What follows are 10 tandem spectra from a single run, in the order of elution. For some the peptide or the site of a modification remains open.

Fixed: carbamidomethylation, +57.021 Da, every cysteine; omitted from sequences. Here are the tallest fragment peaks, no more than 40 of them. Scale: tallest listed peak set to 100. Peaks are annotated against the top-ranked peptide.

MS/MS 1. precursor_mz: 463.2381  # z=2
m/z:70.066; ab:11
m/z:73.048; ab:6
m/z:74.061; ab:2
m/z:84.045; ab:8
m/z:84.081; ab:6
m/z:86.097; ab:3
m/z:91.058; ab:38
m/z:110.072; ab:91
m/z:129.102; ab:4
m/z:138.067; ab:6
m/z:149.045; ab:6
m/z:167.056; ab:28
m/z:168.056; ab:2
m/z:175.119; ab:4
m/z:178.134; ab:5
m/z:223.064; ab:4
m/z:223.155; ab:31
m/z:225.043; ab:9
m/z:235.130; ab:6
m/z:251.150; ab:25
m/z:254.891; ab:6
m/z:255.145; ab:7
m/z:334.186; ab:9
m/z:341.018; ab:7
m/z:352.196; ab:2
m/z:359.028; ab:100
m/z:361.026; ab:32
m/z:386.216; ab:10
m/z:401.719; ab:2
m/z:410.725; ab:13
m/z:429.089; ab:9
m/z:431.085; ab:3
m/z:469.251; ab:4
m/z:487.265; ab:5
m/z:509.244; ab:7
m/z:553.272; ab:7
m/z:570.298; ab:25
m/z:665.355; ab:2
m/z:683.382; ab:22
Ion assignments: no assignments
Proposed peptide: none found

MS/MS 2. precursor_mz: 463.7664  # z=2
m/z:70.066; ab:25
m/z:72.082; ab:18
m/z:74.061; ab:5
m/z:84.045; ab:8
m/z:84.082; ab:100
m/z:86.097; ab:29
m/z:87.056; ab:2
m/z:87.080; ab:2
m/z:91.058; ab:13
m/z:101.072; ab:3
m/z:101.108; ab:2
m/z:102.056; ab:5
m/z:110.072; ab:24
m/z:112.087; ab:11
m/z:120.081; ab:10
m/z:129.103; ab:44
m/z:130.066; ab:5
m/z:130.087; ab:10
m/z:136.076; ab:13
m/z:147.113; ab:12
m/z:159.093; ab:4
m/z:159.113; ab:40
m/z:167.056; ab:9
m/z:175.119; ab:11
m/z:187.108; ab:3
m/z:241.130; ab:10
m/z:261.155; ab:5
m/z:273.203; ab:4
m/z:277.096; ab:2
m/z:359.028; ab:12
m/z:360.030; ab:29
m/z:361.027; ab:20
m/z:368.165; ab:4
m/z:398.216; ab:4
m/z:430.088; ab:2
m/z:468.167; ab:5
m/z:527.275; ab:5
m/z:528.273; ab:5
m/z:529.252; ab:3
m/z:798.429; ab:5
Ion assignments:
147.11	y1
261.16	y3
398.22	y4
529.25	y5
798.43	y8
129.10	y1-H2O
130.09	y1-NH3
187.11	y2-NH3
101.11	a1
72.08	immonium V
84.08	immonium K-NH3
86.10	immonium L/I
110.07	immonium H
Proposed peptide: KGLVMHGGK 0.90
Theoretical neutral mass: 925.5168 Da
Intensity explained: 50%
Order not fixed by the main ion series: G2-V4

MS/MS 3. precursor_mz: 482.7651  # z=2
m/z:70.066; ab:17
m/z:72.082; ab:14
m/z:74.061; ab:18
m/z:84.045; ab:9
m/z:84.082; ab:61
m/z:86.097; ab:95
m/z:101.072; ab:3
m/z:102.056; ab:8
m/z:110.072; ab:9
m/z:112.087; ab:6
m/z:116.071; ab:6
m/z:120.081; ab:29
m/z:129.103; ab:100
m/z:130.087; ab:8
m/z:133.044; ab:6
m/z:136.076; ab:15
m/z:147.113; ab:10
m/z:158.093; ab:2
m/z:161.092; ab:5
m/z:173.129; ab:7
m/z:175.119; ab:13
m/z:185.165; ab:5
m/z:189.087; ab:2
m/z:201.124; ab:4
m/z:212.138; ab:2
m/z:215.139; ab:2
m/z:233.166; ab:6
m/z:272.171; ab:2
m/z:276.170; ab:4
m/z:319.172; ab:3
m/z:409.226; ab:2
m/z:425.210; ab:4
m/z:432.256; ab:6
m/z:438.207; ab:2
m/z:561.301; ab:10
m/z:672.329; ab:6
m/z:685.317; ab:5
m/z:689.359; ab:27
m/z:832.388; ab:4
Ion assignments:
175.12	y1
319.17	y3
432.26	y4
561.30	y5
689.36	y6
409.23	y7 2+
276.17	b2
158.09	y1-NH3
672.33	y6-NH3
84.05	immonium E-H2O
84.08	immonium K-NH3
86.10	immonium L/I
101.07	immonium Q
102.06	immonium E
112.09	immonium R-NH3
120.08	immonium F
Proposed peptide: FKQEIGSR 0.95
Theoretical neutral mass: 963.5138 Da
Intensity explained: 53%
Order not fixed by the main ion series: G6-S7

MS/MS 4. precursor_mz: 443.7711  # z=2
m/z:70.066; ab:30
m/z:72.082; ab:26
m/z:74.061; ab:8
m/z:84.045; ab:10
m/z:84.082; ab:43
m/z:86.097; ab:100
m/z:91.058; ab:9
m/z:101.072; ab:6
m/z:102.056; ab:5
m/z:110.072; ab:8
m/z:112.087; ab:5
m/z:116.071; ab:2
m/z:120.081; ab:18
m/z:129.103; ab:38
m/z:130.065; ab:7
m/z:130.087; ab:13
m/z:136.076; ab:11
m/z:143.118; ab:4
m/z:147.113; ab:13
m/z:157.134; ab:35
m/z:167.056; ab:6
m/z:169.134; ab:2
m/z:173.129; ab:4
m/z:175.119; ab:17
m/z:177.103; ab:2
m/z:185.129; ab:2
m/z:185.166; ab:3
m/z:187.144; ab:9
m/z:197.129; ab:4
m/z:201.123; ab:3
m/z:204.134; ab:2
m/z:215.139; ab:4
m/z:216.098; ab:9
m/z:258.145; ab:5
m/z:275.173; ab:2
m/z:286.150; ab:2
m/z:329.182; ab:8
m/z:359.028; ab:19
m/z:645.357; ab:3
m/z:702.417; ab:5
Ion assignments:
147.11	y1
275.17	y2
645.36	y5
129.10	y1-H2O
130.09	y1-NH3
258.15	y2-NH3
84.05	immonium E-H2O
84.08	immonium K-NH3
86.10	immonium L/I
101.07	immonium Q
102.06	immonium E
Proposed peptide: KLQELQK 0.45; alternatively none of these 0.55

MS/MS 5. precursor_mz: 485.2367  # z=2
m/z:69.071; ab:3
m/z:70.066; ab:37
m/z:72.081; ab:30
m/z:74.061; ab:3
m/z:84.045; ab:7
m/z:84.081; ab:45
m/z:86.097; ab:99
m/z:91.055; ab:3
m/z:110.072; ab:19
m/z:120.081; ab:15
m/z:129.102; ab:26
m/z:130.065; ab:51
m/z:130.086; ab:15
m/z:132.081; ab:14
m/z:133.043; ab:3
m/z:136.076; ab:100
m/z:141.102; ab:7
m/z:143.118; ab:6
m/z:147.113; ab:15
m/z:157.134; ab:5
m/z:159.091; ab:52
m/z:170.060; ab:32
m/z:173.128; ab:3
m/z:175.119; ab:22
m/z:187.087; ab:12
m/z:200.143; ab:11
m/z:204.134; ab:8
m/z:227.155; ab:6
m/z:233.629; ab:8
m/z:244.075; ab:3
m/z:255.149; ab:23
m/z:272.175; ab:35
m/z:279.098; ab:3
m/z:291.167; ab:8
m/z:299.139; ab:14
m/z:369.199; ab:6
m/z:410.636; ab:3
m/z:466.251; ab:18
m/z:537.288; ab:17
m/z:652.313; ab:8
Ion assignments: no assignments
Proposed peptide: unknown

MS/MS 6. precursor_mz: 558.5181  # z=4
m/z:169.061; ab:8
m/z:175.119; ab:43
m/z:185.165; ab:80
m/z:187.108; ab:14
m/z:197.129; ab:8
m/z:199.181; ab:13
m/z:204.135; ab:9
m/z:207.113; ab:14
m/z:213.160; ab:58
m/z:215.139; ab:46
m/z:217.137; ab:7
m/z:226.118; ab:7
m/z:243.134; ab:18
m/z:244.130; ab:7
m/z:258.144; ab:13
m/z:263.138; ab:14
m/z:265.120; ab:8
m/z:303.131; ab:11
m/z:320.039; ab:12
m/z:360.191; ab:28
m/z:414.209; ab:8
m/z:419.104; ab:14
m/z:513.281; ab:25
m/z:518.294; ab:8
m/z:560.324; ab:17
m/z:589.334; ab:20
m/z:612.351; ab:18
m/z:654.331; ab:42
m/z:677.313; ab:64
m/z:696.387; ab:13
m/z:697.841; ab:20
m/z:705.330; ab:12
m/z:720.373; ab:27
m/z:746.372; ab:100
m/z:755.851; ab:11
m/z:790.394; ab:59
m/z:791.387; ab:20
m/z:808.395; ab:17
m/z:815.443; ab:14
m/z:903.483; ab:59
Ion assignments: no assignments
Proposed peptide: not identified

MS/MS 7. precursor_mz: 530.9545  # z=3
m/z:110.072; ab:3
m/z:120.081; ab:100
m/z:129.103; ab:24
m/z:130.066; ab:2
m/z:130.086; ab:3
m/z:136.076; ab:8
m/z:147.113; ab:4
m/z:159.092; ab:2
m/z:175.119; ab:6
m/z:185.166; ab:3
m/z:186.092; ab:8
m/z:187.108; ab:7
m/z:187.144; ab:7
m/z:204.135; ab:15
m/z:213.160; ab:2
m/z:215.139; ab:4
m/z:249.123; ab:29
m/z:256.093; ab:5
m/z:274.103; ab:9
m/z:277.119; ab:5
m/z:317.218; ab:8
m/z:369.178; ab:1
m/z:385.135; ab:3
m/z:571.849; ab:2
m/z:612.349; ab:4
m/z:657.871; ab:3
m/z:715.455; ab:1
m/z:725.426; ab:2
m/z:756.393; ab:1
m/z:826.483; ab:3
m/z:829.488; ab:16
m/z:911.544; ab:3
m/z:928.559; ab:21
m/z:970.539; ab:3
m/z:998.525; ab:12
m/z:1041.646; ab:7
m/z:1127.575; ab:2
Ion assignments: no assignments
Proposed peptide: unassigned

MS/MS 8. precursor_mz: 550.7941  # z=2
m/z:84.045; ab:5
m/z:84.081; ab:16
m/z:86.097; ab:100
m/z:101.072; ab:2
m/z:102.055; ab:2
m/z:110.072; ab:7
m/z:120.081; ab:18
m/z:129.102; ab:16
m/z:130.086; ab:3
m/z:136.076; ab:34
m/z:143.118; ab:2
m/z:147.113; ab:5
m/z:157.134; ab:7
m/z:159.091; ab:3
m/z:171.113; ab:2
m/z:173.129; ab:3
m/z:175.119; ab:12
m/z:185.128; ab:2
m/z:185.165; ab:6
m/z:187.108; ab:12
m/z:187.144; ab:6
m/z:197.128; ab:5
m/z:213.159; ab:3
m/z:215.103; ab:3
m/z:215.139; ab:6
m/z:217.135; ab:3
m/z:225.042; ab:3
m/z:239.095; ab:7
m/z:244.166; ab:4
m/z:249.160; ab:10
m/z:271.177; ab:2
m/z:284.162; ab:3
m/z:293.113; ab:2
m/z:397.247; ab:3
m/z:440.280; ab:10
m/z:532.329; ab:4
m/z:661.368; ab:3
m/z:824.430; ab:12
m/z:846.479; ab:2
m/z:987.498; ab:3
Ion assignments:
175.12	y1
532.33	y4
661.37	y5
824.43	y6
987.50	y7
271.18	y2-NH3
249.16	a2
293.11	internal-YE
84.05	immonium E-H2O
86.10	immonium L/I
102.06	immonium E
136.08	immonium Y
Proposed peptide: IYYELMIR 0.90
Theoretical neutral mass: 1099.5736 Da
Intensity explained: 54%
Order not fixed by the main ion series: L5-I7

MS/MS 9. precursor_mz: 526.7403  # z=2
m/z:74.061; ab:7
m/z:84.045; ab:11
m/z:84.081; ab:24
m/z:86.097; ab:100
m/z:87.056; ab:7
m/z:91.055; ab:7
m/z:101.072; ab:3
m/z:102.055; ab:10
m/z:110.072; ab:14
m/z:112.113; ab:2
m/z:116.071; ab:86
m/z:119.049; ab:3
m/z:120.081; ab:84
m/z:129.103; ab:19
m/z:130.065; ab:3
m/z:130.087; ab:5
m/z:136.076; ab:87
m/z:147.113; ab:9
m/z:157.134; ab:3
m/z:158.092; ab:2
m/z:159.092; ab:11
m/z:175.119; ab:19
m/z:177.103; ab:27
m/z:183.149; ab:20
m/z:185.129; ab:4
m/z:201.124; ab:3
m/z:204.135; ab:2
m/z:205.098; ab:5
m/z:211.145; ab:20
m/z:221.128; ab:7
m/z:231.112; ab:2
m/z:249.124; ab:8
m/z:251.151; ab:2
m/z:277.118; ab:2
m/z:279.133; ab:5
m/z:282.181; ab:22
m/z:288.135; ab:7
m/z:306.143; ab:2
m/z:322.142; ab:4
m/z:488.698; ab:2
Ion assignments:
116.07	y1
279.13	y2
205.10	b2
306.14	b3
288.14	b3-H2O
177.10	a2
221.13	internal-FT-CO
231.11	internal-FT-H2O
249.12	internal-FT
322.14	internal-TGY
74.06	immonium T
120.08	immonium F
136.08	immonium Y
Proposed peptide: GFTFTGYYP 0.35; alternatively none of these 0.65

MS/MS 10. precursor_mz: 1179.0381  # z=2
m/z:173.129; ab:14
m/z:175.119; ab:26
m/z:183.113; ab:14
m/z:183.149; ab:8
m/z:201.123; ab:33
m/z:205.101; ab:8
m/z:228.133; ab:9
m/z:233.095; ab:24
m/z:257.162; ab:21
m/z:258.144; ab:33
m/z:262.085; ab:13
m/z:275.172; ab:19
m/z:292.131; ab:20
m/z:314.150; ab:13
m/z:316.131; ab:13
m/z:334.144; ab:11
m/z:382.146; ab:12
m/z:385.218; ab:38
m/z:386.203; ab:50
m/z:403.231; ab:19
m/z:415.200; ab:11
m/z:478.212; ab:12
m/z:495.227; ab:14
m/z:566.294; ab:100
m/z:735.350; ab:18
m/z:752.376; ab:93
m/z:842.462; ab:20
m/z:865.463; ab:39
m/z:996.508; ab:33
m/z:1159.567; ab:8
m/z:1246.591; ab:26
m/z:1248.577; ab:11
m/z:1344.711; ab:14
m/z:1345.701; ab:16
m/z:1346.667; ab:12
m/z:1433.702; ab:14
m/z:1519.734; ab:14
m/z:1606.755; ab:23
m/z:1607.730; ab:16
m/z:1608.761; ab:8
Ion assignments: no assignments
Proposed peptide: unassigned

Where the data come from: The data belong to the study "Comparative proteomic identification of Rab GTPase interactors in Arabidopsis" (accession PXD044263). Material from Arabidopsis thaliana was analysed. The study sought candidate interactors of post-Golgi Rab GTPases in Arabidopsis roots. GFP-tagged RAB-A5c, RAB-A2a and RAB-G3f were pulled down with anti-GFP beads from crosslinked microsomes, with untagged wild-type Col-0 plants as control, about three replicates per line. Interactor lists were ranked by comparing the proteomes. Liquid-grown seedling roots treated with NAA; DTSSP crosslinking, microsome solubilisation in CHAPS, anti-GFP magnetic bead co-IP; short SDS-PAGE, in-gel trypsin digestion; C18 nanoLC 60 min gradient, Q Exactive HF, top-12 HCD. Recorded for this sample: strain: Col-0; material: roots; treatment: naphthyl acetic acid; dose: 5 µM; time: 3 days after treatment (17 days growth); medium: 0.3x Murashige and Skoog, 1% sucrose, liquid; extract: anti-GFP co-immunoprecipitation of crosslinked microsomes. Proteins were subjected to digestion with trypsin.